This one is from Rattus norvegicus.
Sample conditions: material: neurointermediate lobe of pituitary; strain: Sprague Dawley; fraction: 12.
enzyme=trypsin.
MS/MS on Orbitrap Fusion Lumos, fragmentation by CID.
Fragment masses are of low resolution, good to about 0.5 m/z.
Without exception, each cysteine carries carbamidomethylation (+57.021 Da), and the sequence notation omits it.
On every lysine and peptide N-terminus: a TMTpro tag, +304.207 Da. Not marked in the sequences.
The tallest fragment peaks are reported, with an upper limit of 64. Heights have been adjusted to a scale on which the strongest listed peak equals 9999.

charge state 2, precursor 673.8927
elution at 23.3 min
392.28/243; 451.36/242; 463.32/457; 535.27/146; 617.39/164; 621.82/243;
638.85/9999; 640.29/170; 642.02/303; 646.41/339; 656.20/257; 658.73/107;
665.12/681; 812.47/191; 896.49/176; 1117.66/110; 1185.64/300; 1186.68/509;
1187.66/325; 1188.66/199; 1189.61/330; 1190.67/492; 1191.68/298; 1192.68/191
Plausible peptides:
1. SSGSSSVK 0.90
Modified residues: only the fixed ones
Chemical formula: C44[13C]14H101N11[15N]4O20
Calculated mass: 1345.7698 Da
Mass error: +0.7 ppm
Explained intensity: 7%
Bonds covered: 2 of 7
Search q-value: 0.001
Measured neutral mass: 1345.771 Da
Order taken from the database: S2-V7
Interpreted peaks: b1 at 392.28, prec-18^2 at 665.12, b7 at 896.49